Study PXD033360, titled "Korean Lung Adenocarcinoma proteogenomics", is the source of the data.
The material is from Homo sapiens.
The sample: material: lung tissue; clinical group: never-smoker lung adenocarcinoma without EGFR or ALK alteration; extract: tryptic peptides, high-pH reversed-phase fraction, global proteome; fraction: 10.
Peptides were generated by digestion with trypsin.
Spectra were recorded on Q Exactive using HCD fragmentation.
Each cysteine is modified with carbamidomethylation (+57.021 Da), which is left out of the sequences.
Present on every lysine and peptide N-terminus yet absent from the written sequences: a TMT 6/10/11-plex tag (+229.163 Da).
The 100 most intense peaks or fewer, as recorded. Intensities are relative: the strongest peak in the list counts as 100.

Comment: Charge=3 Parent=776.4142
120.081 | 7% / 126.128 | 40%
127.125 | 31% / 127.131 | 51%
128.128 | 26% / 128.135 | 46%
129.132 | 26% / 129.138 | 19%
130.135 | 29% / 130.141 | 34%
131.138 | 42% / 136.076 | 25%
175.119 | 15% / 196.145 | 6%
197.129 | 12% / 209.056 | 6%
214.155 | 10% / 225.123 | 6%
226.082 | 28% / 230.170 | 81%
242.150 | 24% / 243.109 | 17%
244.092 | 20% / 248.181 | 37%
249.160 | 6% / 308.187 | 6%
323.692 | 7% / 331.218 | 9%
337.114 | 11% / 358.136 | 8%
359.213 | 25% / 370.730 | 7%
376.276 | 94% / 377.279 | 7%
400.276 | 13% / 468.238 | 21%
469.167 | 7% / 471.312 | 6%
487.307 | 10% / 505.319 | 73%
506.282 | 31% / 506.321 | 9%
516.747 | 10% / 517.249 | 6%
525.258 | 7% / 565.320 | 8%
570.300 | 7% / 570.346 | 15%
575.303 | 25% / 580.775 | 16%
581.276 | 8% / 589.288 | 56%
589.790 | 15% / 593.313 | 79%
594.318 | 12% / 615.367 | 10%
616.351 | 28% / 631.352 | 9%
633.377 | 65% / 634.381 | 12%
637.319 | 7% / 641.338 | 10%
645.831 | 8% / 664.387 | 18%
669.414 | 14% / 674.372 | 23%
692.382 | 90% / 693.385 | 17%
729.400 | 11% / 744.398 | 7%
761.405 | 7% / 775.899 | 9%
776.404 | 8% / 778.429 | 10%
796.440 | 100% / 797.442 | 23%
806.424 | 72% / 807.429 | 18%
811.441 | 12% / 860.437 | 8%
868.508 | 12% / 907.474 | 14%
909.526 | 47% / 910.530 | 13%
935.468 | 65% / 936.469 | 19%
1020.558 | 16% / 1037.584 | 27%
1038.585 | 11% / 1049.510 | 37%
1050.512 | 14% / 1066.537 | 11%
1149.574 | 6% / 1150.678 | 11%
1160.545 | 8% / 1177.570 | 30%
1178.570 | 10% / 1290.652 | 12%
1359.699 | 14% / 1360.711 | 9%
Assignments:
376.276 → y1
505.319 → y2
633.377 → y3
796.440 → y4
909.526 → y5
1037.584 → y6
1150.678 → y7
761.405 → y10 2+
359.213 → b1
506.282 → b2
593.313 → b3
692.382 → b4
806.424 → b5
935.468 → b6
1049.510 → b7
1177.570 → b8
1290.652 → b9
487.307 → y2-H2O
615.367 → y3-H2O
616.351 → y3-NH3
308.187 → y3-H2O 2+
778.429 → y4-H2O
1020.558 → y6-NH3
631.352 → y8-NH3 2+
575.303 → b3-H2O
674.372 → b4-H2O
1160.545 → b8-NH3
331.218 → a1
565.320 → a3
664.387 → a4
907.474 → a6
1149.574 → a8
214.155 → int QL-CO
226.082 → int NE-H2O
242.150 → int QL
243.109 → int NQ
244.092 → int NE
358.136 → int NEN
120.081 → imm F
136.076 → imm Y
230.170 → cleaved tag
126.128 → tag reporter
127.125 → tag reporter
127.131 → tag reporter
128.128 → tag reporter
128.135 → tag reporter
129.132 → tag reporter
129.138 → tag reporter
130.135 → tag reporter
130.141 → tag reporter
131.138 → tag reporter
377.279 → y1 13C
506.321 → y2 13C
594.318 → b3 13C
634.381 → y3 13C
693.385 → b4 13C
797.442 → y4 13C
807.429 → b5 13C
910.530 → y5 13C
936.469 → b6 13C
1038.585 → y6 13C
1050.512 → b7 13C
1178.570 → b8 13C
Top candidate: EFSVNENQLQLYQEK (confidence 0.99)
Formula: C98[13C]8H165N23[15N]2O33 | Theoretical neutral mass: 2326.2211 Da | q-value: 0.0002